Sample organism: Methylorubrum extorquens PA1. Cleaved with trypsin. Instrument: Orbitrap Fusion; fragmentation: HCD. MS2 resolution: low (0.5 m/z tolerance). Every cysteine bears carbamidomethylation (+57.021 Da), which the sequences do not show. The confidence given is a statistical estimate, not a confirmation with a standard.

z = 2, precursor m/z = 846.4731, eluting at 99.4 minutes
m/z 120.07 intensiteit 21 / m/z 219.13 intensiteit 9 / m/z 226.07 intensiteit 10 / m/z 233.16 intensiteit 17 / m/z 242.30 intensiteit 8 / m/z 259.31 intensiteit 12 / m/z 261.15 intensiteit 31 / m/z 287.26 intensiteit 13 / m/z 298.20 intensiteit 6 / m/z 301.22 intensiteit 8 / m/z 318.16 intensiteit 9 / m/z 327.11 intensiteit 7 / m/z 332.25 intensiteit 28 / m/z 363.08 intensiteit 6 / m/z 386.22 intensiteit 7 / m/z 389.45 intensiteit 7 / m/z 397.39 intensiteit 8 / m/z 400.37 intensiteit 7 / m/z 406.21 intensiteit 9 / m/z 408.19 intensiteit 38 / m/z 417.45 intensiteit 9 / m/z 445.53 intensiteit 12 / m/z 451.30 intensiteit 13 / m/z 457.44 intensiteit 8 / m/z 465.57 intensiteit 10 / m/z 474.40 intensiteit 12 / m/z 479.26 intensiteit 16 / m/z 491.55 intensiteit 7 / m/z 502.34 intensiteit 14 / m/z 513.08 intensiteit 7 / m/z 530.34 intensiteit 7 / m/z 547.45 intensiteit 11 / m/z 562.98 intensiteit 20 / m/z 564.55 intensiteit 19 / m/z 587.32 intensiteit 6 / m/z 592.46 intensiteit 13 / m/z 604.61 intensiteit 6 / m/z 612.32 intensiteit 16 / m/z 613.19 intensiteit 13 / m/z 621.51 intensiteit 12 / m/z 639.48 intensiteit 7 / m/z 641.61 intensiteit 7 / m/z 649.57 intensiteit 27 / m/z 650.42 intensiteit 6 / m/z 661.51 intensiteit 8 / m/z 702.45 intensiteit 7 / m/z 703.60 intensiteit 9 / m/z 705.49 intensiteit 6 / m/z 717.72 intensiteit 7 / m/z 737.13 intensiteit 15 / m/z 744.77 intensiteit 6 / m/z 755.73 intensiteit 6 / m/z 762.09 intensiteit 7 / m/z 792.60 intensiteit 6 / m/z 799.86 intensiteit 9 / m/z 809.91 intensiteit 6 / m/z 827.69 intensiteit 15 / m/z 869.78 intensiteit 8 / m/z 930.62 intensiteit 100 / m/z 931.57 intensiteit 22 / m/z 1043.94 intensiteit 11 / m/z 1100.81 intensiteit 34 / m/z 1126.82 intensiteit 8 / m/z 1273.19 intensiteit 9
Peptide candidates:
1. FLFALGIPQIGESTAK 99%
Modified residues: none; Chemical formula: C80H126N18O22; Monoisotopic mass: 1690.9294 Da; Cleavages seen: 8 of 15; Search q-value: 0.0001; Species: Methylorubrum extorquens; Stretches of unproven order: F1-L2, L5-G6, I10-E12, S13-K16
Peak assignments:
233.16 → a2
261.15 → b2
301.22 → y3-H2O
389.45 → y4-NH3
406.21 → y4
408.19 → b3
417.45 → y8²⁺
451.30 → a4
479.26 → b4
564.55 → a5
592.46 → y6 or b5
621.51 → a6
649.57 → b6
650.42 → b6 13C
705.49 → y7
930.62 → y9
931.57 → y9 13C
1043.94 → y10
1100.81 → y11 or b10